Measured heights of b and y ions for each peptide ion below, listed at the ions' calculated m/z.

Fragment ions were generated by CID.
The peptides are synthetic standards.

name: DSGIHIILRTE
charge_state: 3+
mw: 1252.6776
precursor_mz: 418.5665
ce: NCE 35
mass: [526.317, 518.293, 203.066, 441.264, 497.806, 569.833, 405.209, 631.377, 249.108, 373.172, 259.650, 316.192, 368.703, 510.231]
RelativeIntensity: [100, 28, 15, 14, 14, 9, 4, 4, 3, 3, 2, 2, 1, 1]
assignment: ["y9++", "y4", "b2", "y7++", "y8++", "y10++", "y3", "y5", "y2", "b4", "y4++", "y5++", "b7++", "b5"]

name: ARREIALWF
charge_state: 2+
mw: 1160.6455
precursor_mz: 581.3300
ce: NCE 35
mass: [498.791, 405.751, 384.247, 349.209, 352.166, 467.761, 810.494, 257.148, 313.690, 934.515, 545.811, 465.250, 626.373, 697.410, 166.086, 513.289, 536.287, 228.146, 649.371, 996.574]
RelativeIntensity: [100, 53, 27, 20, 19, 13, 10, 8, 8, 8, 6, 4, 4, 4, 3, 3, 3, 2, 2, 2]
assignment: ["b8++", "b7++", "b3", "b6++", "y2", "y7++", "b7", "b4++", "b5++", "y7", "y8++", "y3", "b5", "b6", "y1", "b4", "y4", "b2", "y5", "b8"]

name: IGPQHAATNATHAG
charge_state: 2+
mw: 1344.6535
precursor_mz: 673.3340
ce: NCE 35
mass: [635.818, 600.299, 588.281, 616.792, 950.444, 604.320, 813.385, 742.348, 533.283, 1062.533, 570.263, 961.485, 284.135, 890.448, 385.183, 456.220, 776.405, 475.726, 396.224, 531.770, 539.755]
RelativeIntensity: [100, 65, 49, 32, 27, 24, 24, 23, 22, 21, 14, 14, 11, 8, 6, 6, 6, 5, 4, 3, 2]
assignment: ["b13++", "b12++", "y12++", "y13++", "y10", "b6", "y9", "y8", "b5", "b11", "y6", "b10", "y3", "b9", "y4", "y5", "b8", "y10++", "b4", "b11++", "y11++"]